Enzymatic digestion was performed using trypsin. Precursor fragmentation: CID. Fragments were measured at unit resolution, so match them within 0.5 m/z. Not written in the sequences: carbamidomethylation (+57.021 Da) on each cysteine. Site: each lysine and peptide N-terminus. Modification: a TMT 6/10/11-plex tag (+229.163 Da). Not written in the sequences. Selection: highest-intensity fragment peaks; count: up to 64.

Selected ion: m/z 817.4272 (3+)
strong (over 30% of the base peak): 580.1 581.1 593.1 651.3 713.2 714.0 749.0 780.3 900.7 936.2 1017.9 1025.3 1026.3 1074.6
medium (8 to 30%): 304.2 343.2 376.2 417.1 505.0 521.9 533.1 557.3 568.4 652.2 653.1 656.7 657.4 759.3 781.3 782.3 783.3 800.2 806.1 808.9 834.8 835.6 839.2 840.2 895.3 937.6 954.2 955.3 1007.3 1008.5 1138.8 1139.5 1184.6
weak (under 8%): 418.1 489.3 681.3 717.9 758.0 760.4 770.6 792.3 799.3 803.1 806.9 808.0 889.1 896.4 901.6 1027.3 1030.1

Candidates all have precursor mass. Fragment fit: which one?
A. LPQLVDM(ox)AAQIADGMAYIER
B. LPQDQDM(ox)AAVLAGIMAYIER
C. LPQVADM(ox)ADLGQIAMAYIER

Candidate A. Number of matched b and y ions: 16 for A, 8 for B and 8 for C.

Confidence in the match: high, 99%
Fragment annotation: y3 417.1 | y4 580.1 | y5 651.3 | y6 782.3 | y7 839.2 | y8 954.2 | y9 1025.3 | b1 343.2 | b4 681.3 | b5 780.3 | b6 895.3 | b8²⁺ 557.3 | b10²⁺ 656.7 | b11²⁺ 713.2 | b12²⁺ 749.0 | b14²⁺ 834.8 | b15²⁺ 900.7 | b17²⁺ 1017.9 | b18²⁺ 1074.6 | b19²⁺ 1138.8 | y9-H2O 1007.3 | b17-H2O²⁺ 1008.5 | b16²⁺ or y8-H2O 936.2 | y3 iso1 418.1 | y5 iso1 652.2 | b5 iso1 781.3 | b6 iso1 896.4